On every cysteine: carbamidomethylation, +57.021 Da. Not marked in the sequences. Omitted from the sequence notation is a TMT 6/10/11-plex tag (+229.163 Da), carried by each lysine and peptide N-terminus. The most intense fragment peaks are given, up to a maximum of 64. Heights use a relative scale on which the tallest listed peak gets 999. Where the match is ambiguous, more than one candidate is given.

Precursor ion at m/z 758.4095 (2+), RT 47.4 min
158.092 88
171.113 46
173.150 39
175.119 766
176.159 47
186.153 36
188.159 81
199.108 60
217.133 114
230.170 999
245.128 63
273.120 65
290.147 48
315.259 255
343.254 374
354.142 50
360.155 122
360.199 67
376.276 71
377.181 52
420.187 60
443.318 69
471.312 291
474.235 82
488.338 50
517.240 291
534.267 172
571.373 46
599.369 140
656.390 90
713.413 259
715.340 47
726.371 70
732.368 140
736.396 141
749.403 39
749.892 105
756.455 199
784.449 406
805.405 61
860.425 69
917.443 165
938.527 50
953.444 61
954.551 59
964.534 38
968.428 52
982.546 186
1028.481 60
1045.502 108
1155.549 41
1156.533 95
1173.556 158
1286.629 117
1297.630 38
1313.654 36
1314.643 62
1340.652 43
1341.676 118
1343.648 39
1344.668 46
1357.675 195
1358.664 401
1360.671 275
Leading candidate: LQQGGAPTPFDR - 99%
Monoisotopic mass: 1514.8044 Da; Error: +0.0 ppm; Matched intensity: 73%; Bond coverage: 9 of 11; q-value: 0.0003; Neutral mass: 1514.804 Da; Residues the ladder does not order: P7-T8, P9-F10
Annotation: 175.119 y(1) +R, 290.147 y(2) +D, 534.267 y(4) +PF, 732.368 y(6) +PT, 860.425 y(8) +GA, 917.443 y(9) +G, 1045.502 y(10) +Q, 1173.556 y(11) +Q, 343.254 b(1) +L, 471.312 b(2) +Q, 599.369 b(3) +Q, 656.390 b(4) +G, 713.413 b(5) +G, 784.449 b(6) +A, 982.546 b(8) +PT, 158.092 y(1)-NH3, 273.120 y(2)-NH3, 420.187 y(3)-NH3, 517.240 y(4)-NH3, 715.340 y(6)-NH3, 1028.481 y(10)-NH3, 1155.549 y(11)-H2O, 1156.533 y(11)-NH3, 964.534 b(8)-H2O, 315.259 a(1), 443.318 a(2), 571.373 a(3), 756.455 a(6), 954.551 a(8), 749.403 parent-H2O++, 749.892 parent-NH3++, 171.113 internal-PT-CO, 199.108 internal-PT, 217.133 internal-PF-CO, 245.128 internal-PF, 360.155 internal-PFD, 230.170 intact tag

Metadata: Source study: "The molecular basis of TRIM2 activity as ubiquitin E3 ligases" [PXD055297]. Species in the dataset: Homo sapiens and Mus musculus. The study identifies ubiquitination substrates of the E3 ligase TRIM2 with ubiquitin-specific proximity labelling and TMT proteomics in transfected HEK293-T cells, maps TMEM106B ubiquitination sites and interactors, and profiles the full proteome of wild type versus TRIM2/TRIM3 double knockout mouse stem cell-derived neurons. Sample conditions: method: TMT isobaric labelling, high pH reversed-phase fractionation, nanoLC-MS/MS DDA; fraction: fraction 10. Proteins were proteolysed with trypsin. Fragmentation mode: HCD.